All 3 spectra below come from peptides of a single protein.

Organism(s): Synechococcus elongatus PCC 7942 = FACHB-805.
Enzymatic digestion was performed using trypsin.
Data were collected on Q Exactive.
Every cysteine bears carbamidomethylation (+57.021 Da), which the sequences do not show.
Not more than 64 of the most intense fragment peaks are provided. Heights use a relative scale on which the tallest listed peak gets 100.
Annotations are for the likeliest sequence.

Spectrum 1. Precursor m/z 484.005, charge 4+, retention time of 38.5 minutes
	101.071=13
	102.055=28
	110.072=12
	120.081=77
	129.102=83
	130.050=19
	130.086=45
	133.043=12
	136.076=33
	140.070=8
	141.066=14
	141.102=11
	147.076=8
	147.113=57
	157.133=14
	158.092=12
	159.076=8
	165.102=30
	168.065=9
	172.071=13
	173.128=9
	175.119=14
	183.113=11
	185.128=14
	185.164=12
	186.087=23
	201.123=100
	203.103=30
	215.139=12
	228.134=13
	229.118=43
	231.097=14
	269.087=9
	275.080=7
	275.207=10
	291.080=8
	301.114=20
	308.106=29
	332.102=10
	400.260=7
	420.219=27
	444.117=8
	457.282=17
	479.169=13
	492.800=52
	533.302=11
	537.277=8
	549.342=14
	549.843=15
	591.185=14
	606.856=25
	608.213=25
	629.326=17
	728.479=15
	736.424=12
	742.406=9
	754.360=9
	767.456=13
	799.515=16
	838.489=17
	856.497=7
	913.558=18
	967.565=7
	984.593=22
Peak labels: 102.055 (immonium E) | 120.081 (immonium F) | 129.102 (y1-H2O) | 130.086 (y1-NH3) | 133.043 (immonium C(cam)) | 147.113 (y1) | 275.207 (y2) | 301.114 (int. NGE) | 308.106 (b2) | 332.102 (int. CNG) | 400.260 (y7++) | 457.282 (y8++) | 479.169 (b4) | 492.800 (y9++) | 549.342 (y10++) | 549.843 (y10++ isotope) | 591.185 (b5-NH3) | 606.856 (y11++) | 608.213 (b5) | 728.479 (y6) | 799.515 (y7) | 913.558 (y8) | 967.565 (y9-NH3) | 984.593 (y9)
ID: FCNGEIDIANASRPIKK
Match confidence: 0.99

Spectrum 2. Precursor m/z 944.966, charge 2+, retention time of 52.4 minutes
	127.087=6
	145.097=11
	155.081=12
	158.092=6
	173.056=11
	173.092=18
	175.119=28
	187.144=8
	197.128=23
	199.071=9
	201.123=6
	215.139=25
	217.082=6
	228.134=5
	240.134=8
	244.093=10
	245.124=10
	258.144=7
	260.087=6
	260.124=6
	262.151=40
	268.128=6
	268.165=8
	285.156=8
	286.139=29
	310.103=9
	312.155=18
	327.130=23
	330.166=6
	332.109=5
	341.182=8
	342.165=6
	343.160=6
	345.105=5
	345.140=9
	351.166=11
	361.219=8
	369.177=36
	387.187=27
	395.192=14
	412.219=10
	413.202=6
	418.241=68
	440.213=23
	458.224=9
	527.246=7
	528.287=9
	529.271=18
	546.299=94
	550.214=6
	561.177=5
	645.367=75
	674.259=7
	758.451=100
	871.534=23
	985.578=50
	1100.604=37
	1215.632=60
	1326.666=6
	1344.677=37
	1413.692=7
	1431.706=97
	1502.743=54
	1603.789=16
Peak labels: 145.097 (int. TA-CO) | 155.081 (int. TA-H2O) | 158.092 (y1-NH3) | 173.056 (b2) | 173.092 (int. TA) | 175.119 (y1) | 187.144 (int. LT-CO) | 197.128 (int. LT-H2O) | 199.071 (int. SE-H2O) | 215.139 (int. LT) | 217.082 (int. SE) | 228.134 (int. NI) | 245.124 (y2-NH3) | 258.144 (a3) | 260.124 (int. TAS) | 262.151 (y2) | 268.128 (b3-H2O) | 285.156 (int. VQG) | 286.139 (b3) | 312.155 (int. DLT-H2O) | 330.166 (int. DLT) | 332.109 (int. SED) | 343.160 (int. DNI) | 345.105 (int. DDN) | 361.219 (y3) | 369.177 (b4-H2O) | 387.187 (b4) | 418.241 (y4) | 440.213 (b5-H2O) | 458.224 (b5) | 527.246 (b6-H2O) | 528.287 (y5-H2O) | 529.271 (y5-NH3) | 546.299 (y5) | 645.367 (y6) | 758.451 (y7) | 871.534 (y8) | 985.578 (y9) | 1100.604 (y10) | 1215.632 (y11) | 1326.666 (y12-H2O) | 1344.677 (y12) | 1413.692 (y13-H2O) | 1431.706 (y13) | 1502.743 (y14) | 1603.789 (y15)
ID: GDLTASEDDNILVQGVSR
Match confidence: 0.99

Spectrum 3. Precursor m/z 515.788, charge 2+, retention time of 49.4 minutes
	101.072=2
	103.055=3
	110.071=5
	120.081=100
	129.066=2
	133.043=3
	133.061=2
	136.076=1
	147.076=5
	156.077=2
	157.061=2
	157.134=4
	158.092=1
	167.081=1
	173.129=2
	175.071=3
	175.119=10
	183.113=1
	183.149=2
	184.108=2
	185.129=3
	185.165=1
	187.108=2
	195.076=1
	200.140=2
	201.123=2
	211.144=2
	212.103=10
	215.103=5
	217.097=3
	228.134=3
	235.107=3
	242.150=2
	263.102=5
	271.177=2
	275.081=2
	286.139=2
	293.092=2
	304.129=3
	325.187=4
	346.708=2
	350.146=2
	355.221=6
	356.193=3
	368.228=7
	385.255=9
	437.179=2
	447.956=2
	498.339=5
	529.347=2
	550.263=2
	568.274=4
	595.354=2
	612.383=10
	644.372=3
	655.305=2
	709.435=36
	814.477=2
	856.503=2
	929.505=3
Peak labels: 120.081 (immonium F) | 147.076 (a2) | 157.061 (b2-H2O) | 158.092 (y1-NH3) | 175.071 (b2) | 175.119 (y1) | 183.149 (int. LP-CO) | 184.108 (int. PN-CO) | 200.140 (int. NL-CO) | 211.144 (int. LP) | 212.103 (int. PN) | 217.097 (int. SF-H2O) | 228.134 (int. NL) | 235.107 (int. SF) | 271.177 (y2-NH3) | 304.129 (b3-H2O) | 325.187 (int. PNL) | 346.708 (y6-NH3++) | 355.221 (y6++) | 368.228 (y3-NH3) | 385.255 (y3) | 498.339 (y4) | 595.354 (y5-NH3) | 612.383 (y5) | 709.435 (y6) | 856.503 (y7)
ID: SSFPNLPLR
Match confidence: 0.99

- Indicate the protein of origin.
  Protein SphX (sphX, P39665).

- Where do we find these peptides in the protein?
  FCNGEIDIANASRPIKK (79-95), SSFPNLPLR (156-164), GDLTASEDDNILVQGVSR (190-207).

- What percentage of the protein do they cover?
  44 of 337 residues, which is 13%.